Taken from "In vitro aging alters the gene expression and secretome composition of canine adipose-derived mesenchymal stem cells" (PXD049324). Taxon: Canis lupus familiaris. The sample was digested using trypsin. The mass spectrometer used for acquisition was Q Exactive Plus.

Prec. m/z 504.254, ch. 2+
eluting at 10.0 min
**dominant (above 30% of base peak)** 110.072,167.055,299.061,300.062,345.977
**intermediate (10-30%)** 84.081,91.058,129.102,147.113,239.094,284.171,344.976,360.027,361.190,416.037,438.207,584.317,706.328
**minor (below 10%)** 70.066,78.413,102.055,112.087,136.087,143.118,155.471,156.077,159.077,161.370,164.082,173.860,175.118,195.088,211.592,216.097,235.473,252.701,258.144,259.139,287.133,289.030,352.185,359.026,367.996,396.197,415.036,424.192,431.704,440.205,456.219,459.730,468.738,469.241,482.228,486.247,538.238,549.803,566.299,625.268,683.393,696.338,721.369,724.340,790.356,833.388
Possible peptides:
- ASGAHGGSVHK, 99%
Monoisotopic mass: 1006.4944 Da
Share of listed intensity explained: 36%
Backbone bonds with an ion: 9 of 10
Stretches of unproven order: none
Assigned peaks:
  84.081 immonium K-NH3
  110.072 immonium H
  129.102 y1-H2O
  147.113 y1
  159.077 b2
  216.097 b3
  259.139 a4
  284.171 y2
  287.133 b4
  352.185 y7-H2O^2
  361.190 y7^2
  396.197 a5
  424.192 b5
  459.730 y10-H2O^2
  468.738 y10^2
  469.241 y10^2 13C
  538.238 b7
  566.299 y6-H2O
  584.317 y6
  625.268 b8
  696.338 a9
  706.328 b9-H2O
  721.369 y7
  724.340 b9